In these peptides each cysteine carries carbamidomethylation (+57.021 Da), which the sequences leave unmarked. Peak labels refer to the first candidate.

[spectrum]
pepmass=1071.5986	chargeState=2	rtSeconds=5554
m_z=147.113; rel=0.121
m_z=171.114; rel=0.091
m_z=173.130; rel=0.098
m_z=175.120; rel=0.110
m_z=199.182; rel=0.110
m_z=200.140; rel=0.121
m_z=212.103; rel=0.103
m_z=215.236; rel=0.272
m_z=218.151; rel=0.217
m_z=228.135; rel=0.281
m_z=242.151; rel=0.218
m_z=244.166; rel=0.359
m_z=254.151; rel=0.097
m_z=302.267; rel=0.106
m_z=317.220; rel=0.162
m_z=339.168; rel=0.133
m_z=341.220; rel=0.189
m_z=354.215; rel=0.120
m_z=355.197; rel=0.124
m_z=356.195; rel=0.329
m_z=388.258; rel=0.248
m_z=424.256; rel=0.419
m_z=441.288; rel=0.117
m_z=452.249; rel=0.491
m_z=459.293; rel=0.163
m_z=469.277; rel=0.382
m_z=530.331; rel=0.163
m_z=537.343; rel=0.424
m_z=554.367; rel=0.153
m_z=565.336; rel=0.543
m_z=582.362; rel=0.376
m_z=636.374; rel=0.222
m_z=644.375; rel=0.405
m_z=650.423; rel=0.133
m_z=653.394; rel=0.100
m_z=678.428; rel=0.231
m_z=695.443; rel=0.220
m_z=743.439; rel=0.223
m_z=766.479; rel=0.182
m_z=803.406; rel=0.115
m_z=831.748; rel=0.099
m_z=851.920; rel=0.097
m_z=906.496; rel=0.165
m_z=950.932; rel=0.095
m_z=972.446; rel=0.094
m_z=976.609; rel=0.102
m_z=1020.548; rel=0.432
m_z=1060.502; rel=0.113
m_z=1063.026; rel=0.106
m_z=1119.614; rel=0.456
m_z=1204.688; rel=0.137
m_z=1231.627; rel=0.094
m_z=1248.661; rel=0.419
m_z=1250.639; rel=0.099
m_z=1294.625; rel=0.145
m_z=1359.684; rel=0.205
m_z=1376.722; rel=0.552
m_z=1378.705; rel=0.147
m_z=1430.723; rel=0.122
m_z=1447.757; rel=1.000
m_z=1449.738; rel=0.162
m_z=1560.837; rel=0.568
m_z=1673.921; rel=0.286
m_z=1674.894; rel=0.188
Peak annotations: {"y1 +K": 147.11, "y2 +A": 218.15, "y3 +V": 317.22, "y4 +A": 388.26, "y5 +A": 459.29, "y6 +A": 530.33, "y7 +N": 644.38, "y8 +V": 743.44, "y9 +Y": 906.50, "y10 +N": 1020.55, "y11 +V": 1119.61, "y12 +E": 1248.66, "y13 +Q": 1376.72, "y14 +A": 1447.76, "y15 +L": 1560.84, "y16 +L": 1673.92, "b3 +GAL": 242.15, "b4 +N": 356.20, "b5 +L": 469.28, "b6 +L": 582.36, "b7 +L": 695.44, "b8 +A": 766.48, "y2-H2O": 200.14, "y12-NH3": 1231.63, "y13-NH3": 1359.68, "y14-NH3": 1430.72, "b4-NH3": 339.17, "b5-NH3": 452.25, "b6-NH3": 565.34, "b7-NH3": 678.43, "a6": 554.37, "int(AV)": 171.11, "int(LN)": 228.14, "int(LNL)": 341.22}
Potential peptides:
  GALNLLLAQEVNYVNAAAVAK, probability 99%
PTMs: none; Chemical formula: C96H160N26O29; Calculated mass: 2141.1845 Da; Error: -0.8 ppm; Explained intensity: 68%; Bonds covered: 18 of 20; Taxon: Ectocarpus siliculosus; Measured neutral mass: 2141.183 Da; Residues whose order the peaks leave open: G1-L3

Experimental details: The sample comes from Ectocarpus siliculosus. Experimental condition: strain: Ec32; material: histones from isolated nuclei; extract: acid-extracted histones, SDS-PAGE gel band, protease digest. Enzyme used for proteolysis: trypsin. MS/MS on Q Exactive HF-X, fragmentation by HCD.